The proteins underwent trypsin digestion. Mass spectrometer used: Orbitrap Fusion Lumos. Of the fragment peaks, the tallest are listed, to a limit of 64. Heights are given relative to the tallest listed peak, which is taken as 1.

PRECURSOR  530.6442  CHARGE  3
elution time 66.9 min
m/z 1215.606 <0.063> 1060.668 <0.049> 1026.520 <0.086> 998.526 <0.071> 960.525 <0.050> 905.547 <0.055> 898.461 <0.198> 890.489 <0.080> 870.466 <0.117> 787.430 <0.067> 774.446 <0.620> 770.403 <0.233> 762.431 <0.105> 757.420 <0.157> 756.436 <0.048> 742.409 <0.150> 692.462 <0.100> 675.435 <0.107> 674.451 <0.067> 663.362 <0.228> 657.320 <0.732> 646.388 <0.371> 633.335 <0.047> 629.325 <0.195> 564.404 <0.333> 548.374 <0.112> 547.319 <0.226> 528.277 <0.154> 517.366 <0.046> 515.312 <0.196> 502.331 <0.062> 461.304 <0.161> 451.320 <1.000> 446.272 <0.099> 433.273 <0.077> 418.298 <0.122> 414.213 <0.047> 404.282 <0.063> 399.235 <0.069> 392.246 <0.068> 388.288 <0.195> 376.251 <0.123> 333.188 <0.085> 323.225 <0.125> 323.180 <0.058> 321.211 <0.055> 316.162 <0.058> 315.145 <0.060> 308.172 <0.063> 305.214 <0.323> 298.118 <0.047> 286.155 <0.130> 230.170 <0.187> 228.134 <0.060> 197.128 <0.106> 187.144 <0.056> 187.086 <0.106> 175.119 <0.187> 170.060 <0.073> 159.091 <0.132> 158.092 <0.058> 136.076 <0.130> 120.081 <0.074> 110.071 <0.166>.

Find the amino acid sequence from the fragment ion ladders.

Neutral precursor mass: 1588.911 Da, from m/z 530.6442 at charge 3+.

With water plus a proton (19.018) as the starting point, the y ladder from the C-terminus reads:
y1 451.320: +432.302 = K(+304.21)
y2 564.404: +113.084 = L/I
y3 692.462: +128.058 = Q
From the final y ion to the whole peptide (MH+): 897.46 = a gap of unknown composition

b ions in order from the N-terminus, measured from a proton (1.007):
b? 399.235: +398.228 = a gap of unknown composition
b? 528.277: +129.042 = E
b? 657.320: +129.043 = E
b? 770.403: +113.083 = L/I
b? 898.461: +128.058 = Q
b? 1026.520: +128.059 = Q
Subtract the last b ion from the whole peptide (MH+, less water): 545.39 = possibly K(+304.21) + L/I

Together the steps give [gap 398.228]EELQQLK[+304.2071], with each open stretch written as its mass. Any L could be I.

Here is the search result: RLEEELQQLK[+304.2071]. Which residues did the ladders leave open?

Gap 398.228 -> RLE (398.228)
The peptide's calculated mass is 1588.911 Da.

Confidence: very strong, 99%
Ion assignments: y1 at 451.32 | y2 at 564.40 | y3 at 692.46 | b3 at 399.24 | b4 at 528.28 | b5 at 657.32 | b6 at 770.40 | b7 at 898.46 | b8 at 1026.52 | y3-H2O at 674.45 | y3-NH3 at 675.44 | a5 at 629.33 | a6 at 742.41 | a7 at 870.47 | a8 at 998.53 | intact tag at 305.21